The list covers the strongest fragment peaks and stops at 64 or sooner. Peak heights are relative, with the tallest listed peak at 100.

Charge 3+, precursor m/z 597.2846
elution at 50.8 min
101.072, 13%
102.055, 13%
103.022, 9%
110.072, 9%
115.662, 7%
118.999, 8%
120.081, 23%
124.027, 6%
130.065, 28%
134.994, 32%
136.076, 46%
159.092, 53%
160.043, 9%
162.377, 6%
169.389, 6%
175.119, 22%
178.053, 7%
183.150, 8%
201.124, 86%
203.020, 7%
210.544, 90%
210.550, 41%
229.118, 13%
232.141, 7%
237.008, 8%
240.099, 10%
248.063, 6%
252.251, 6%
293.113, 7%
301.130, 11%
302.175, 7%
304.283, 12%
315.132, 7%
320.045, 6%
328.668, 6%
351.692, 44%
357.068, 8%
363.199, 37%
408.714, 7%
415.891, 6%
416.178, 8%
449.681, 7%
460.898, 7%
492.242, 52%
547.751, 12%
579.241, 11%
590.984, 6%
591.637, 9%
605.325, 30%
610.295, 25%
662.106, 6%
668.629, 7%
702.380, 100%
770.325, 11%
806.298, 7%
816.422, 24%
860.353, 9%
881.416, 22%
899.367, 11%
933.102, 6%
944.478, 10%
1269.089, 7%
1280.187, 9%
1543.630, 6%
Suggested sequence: DIWNSTEQNPLETSR
Conf.: 99%
Molecular formula: C75H116N22O29; Precursor error: +2.3 ppm; Cleavages seen: 8 of 14; Protein: Zinc finger protein 106 (ZNF106, Q9H2Y7); Protein positions: 1455-1469; Species: Homo sapiens; Precursor neutral mass: 1788.832 Da; Stretches of unproven order: D1-I2, W3-E7, T13-S14
Labelled peaks: 175.119 -> y1, 363.199 -> y3, 492.242 -> y4, 605.325 -> y5, 702.380 -> y6, 351.692 -> y6²⁺, 816.422 -> y7, 408.714 -> y7²⁺, 944.478 -> y8, 229.118 -> b2, 201.124 -> a2, 301.130 -> internal WN, 101.072 -> immonium Q, 102.055 -> immonium E, 159.092 -> immonium W

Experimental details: Taxonomy: Homo sapiens. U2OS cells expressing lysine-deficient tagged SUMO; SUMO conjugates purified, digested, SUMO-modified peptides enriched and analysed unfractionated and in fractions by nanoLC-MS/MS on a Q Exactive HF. Recorded for this sample: strain: U2OS; material: cells; method: Q Exactive HF; fraction: F2. Cleaved with trypsin. Peptide fragmentation: HCD.